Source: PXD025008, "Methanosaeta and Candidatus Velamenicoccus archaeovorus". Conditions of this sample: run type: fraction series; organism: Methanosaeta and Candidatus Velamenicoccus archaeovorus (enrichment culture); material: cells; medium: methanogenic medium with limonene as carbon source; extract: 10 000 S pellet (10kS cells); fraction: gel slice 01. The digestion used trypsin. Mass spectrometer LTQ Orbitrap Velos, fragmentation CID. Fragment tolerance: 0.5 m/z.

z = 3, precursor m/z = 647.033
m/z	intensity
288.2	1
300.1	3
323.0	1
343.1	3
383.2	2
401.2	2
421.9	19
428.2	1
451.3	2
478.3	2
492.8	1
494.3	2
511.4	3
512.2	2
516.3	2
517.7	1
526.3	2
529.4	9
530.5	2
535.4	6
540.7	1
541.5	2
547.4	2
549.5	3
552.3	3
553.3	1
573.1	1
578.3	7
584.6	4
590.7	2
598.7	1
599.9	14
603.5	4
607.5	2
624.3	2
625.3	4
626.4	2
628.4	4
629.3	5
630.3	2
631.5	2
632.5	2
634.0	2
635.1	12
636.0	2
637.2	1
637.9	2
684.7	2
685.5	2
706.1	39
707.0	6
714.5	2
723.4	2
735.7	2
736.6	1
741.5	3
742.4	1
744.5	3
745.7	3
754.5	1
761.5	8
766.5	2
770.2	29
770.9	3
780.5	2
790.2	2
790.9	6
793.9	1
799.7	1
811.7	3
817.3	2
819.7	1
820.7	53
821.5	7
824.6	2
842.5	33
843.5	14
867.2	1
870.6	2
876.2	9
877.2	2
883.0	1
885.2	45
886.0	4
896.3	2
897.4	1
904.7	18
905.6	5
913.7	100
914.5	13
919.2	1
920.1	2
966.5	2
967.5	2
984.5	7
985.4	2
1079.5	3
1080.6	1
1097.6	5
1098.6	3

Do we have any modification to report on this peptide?
None to report.

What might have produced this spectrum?
IGETQIVENIPTDIIRK, 99%

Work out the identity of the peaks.
y4+ = 529.4 | y7+ = 842.5 | y7++ = 421.9 | y8++ = 478.3 | y9++ = 535.4 | y10++ = 599.9 | y13++ = 770.2 | y14++ = 820.7 | y15++ = 885.2 | y16++ = 913.7 | b3+ = 300.1 | b4+ = 401.2 | b7+ = 741.5 | b8+ = 870.6 | b9+ = 984.5 | b10+ = 1097.6 | y7-H2O+ = 824.6 | y15-H2O++ = 876.2 | y16-H2O++ = 904.7 | b6-NH3+ = 625.3 | b9-H2O+ = 966.5 | y12++ or b13++ = 706.1 | y4+ M+1 = 530.5 | b7+ M+1 = 742.4 | y7+ M+1 = 843.5 | b9+ M+1 = 985.4 | b10+ M+1 = 1098.6

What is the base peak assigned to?
Peak at m/z 913.7, assigned y16++: the last 16 residues (GETQIVENIPTDIIRK), charge 2+.

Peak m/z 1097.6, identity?
That peak, m/z 1097.6, is b10+: the first 10 residues (IGETQIVENI), charge 1+.

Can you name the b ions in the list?
b3, b4, b7, b8, b9 and b10.

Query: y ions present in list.
y4, y7, y8, y9, y10, y13, y14, y15 and y16.